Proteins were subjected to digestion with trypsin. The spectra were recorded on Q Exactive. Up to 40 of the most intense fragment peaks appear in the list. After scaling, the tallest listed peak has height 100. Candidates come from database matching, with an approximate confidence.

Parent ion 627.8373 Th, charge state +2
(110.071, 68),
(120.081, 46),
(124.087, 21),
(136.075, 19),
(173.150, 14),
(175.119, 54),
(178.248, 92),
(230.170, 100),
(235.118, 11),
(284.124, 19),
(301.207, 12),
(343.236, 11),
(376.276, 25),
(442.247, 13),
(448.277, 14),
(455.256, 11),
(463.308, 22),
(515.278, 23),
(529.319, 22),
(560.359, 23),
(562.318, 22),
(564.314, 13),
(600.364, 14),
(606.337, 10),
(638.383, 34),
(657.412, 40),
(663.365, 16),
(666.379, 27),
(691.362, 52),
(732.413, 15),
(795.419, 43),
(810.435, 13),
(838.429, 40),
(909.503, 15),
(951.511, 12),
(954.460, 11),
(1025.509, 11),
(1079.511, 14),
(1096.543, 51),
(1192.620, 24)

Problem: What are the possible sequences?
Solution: [TMT6plex]-AFNEFLER - 99%

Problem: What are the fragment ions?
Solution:
120.08 → F immonium
175.12 → y1
230.17 → tag ion
301.21 → b1
448.28 → b2
562.32 → b3
564.31 → y4
663.37 → a4
691.36 → b4
810.44 → a5
838.43 → b5
951.51 → b6
954.46 → y7